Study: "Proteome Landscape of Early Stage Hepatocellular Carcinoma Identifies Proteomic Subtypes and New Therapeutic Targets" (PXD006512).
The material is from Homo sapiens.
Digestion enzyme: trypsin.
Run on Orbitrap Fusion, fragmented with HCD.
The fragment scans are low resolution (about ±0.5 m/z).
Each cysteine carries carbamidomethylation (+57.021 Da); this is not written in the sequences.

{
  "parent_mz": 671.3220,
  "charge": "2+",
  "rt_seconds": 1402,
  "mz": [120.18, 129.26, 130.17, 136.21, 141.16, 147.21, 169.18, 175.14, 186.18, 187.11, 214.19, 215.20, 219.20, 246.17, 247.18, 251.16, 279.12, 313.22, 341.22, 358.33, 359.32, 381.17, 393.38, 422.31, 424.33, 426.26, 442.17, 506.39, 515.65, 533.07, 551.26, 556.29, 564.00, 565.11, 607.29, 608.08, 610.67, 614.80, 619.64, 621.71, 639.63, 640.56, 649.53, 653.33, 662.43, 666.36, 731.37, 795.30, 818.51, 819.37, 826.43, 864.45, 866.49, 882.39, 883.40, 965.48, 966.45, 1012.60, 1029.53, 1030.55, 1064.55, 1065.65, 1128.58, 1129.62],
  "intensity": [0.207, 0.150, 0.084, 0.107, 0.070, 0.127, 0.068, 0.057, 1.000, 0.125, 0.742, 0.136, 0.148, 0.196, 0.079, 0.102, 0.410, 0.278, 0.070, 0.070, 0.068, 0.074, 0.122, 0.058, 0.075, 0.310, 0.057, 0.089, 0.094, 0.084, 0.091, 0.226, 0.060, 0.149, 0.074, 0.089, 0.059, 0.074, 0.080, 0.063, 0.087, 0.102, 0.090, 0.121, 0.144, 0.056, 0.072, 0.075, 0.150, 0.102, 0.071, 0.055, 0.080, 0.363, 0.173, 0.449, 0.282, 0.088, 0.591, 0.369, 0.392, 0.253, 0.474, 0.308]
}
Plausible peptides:
#1 NVVFSEDEM(+15.99)KK | 0.99
Calculated monoisotopic mass: 1340.6282 Da; Precursor mass error: +0.9 ppm; Matched intensity: 48%; From protein: Carbamoyl-phosphate synthase [ammonia], mitochondrial (CPS1, P31327); Protein positions: 1140-1150; Residues the ladder does not order: N1-V2, M9-K10
Ion assignments:
186.18  a2
214.19  b2
1029.53  y8
1128.58  y9
1030.55  y8+i
882.39  y7
1129.62  y9+i
313.22  b3
120.18  imm(F)
883.40  y7+i
565.11  y9(2+)
662.43  precursor-H2O(2+)
147.21  y1
551.26  y4
506.39  y8-H2O(2+)
795.30  y6
422.31  y3
666.36  y5
864.45  y7-H2O